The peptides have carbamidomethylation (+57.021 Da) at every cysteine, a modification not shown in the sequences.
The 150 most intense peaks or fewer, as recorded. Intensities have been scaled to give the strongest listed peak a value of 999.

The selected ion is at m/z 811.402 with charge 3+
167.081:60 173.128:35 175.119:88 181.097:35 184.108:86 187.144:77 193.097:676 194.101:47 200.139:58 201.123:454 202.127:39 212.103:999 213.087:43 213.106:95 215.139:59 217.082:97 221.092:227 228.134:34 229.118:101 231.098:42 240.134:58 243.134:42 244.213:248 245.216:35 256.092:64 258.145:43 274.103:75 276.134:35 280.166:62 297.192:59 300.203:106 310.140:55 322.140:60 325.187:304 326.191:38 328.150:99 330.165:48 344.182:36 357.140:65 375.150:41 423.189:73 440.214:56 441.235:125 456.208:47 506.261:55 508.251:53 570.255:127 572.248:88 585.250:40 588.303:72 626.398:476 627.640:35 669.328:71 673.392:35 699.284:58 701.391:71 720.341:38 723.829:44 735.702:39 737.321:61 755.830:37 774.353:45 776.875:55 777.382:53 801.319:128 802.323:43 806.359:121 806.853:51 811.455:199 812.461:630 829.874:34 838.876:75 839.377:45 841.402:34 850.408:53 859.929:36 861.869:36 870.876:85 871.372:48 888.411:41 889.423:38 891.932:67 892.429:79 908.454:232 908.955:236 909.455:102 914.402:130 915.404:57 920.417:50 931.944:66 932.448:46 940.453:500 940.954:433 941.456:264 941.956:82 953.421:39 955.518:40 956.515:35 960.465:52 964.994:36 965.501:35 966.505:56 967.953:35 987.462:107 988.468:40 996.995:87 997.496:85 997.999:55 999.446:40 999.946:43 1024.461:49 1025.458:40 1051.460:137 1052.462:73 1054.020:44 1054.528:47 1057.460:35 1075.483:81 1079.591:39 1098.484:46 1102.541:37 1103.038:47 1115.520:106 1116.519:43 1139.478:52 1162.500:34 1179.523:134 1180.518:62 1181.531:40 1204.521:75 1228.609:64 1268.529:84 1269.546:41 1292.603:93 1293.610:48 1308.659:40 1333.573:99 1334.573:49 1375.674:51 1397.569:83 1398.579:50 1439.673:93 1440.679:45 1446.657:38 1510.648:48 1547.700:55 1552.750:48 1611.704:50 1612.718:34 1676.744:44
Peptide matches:
#1 DIPNLPTELFIQHINDSM[+15.9949]YR	near certain
Mods: oxidation on M18; Chemical formula: C108H166N28O34S; Calculated mass: 2431.1842 Da; Explained intensity: 45%; Cleavages seen: 15 of 19; Protein: Nucleoporin (EHI_098830, C4M876); Residues: 685-704; Measured neutral mass: 2431.184 Da; Residues whose order the peaks leave open: D1-I2, N15-D16, S17-Y19
Peak labels: 175.119 -> y(1), 572.248 -> y(4), 801.319 -> y(6), 914.402 -> y(7), 1051.460 -> y(8), 1179.523 -> y(9), 1292.603 -> y(10), 1439.673 -> y(11), 720.341 -> y(11)++, 1552.750 -> y(12), 776.875 -> y(12)++, 841.402 -> y(13)++, 891.932 -> y(14)++, 940.453 -> y(15)++, 996.995 -> y(16)++, 1054.020 -> y(17)++, 1102.541 -> y(18)++, 229.118 -> b(2), 440.214 -> b(4), 508.251 -> y(4)-CH4SO, 737.321 -> y(6)-CH4SO, 850.408 -> y(7)-CH4SO, 987.462 -> y(8)-CH4SO, 1115.520 -> y(9)-CH4SO, 1162.500 -> y(9)-NH3, 1228.609 -> y(10)-CH4SO, 1375.674 -> y(11)-CH4SO, 859.929 -> y(14)-CH4SO++, 908.454 -> y(15)-CH4SO++, 931.944 -> y(15)-NH3++, 964.994 -> y(16)-CH4SO++, 423.189 -> b(4)-NH3, 201.123 -> a(2), 310.140 -> internal PTE-H2O, 325.187 -> internal IPN, 328.150 -> internal PTE, 344.182 -> internal TEL, 441.235 -> internal LPTE, 588.303 -> internal PTELF, 701.391 -> internal PTELFI, 202.127 -> a(2) isotope, 326.191 -> internal IPN isotope, 777.382 -> y(12)++ isotope, 802.323 -> y(6) isotope, 892.429 -> y(14)++ isotope, 908.955 -> y(15)-CH4SO++ isotope, 909.455 -> y(15)-CH4SO++ 2nd isotope, 915.404 -> y(7) isotope, 932.448 -> y(15)-NH3++ isotope, 940.954 -> y(15)++ isotope, 941.456 -> y(15)++ 2nd isotope, 941.956 -> y(15)++ 3rd isotope, 965.501 -> y(16)-CH4SO++ isotope, 988.468 -> y(8)-CH4SO isotope, 997.496 -> y(16)++ isotope, 997.999 -> y(16)++ 2nd isotope, 1052.462 -> y(8) isotope, 1054.528 -> y(17)++ isotope, 1103.038 -> y(18)++ isotope, 1116.519 -> y(9)-CH4SO isotope, 1180.518 -> y(9) isotope, 1181.531 -> y(9) 2nd isotope, 1293.610 -> y(10) isotope, 1440.679 -> y(11) isotope
Probably co-isolated: GYTDGTVETLEEDAM[+15.9949]HVFM[+15.9949]EK, 3+, precursor 812.02. Ions: 221.092 -> b(2), 322.140 -> b(3), 570.255 -> y(4), 669.328 -> y(5), 953.421 -> y(7), 1024.461 -> y(8), 1139.478 -> y(9), 1268.529 -> y(10), 1397.569 -> y(11), 1510.648 -> y(12), 1611.704 -> y(13)

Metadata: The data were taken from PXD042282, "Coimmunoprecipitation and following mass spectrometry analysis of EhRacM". This sample is of Entamoeba histolytica HM-1:IMSS origin. Sample conditions: strain: HM-1:IMSS; material: trophozoites; genotype: empty vector (pEhEx-HA mock); treatment: DSP crosslinking; medium: BIS medium; extract: anti-HA co-immunoprecipitation eluate. The sample was digested using trypsin. MS instrument: Orbitrap Fusion Lumos.